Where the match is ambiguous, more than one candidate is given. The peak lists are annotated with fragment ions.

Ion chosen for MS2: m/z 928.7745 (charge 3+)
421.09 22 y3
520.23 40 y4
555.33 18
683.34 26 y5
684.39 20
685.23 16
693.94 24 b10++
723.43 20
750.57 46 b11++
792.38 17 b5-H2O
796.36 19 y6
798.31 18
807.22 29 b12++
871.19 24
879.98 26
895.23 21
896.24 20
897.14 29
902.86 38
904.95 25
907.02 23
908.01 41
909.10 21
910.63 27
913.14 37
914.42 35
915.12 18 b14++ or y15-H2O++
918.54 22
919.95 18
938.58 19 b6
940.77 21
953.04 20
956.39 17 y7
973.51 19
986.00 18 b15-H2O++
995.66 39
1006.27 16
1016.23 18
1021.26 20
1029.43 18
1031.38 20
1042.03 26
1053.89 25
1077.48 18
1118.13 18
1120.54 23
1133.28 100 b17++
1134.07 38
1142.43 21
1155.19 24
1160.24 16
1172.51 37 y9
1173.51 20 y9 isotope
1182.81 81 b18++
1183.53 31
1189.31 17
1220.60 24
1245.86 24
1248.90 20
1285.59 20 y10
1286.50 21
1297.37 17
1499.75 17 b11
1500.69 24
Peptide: [TMT6plex]-SWSYGQFEDGILDTC[Carbamidomethyl]LYVMDR
Confidence: high, 90%
Close rivals: none close
Theoretical neutral mass: 2783.2774 Da; Precursor mass error: +8.7 ppm; Intensity explained: 35%; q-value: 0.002; Protein: Coagulation factor XIII A chain (F13A1, P00488); Location: 225-245

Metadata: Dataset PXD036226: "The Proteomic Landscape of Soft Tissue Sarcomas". Sample source (organism): Homo sapiens. Sample conditions: material: formalin-fixed paraffin-embedded tumour tissue; clinical group: soft tissue sarcoma; mixed: 10 sarcoma patient samples plus pooled reference; fraction: high-pH fraction 04. Protease for the digest: trypsin. Instrument used: Orbitrap Fusion Lumos. Fragmentation used: CID. The fragment scans are low resolution (about ±0.5 m/z).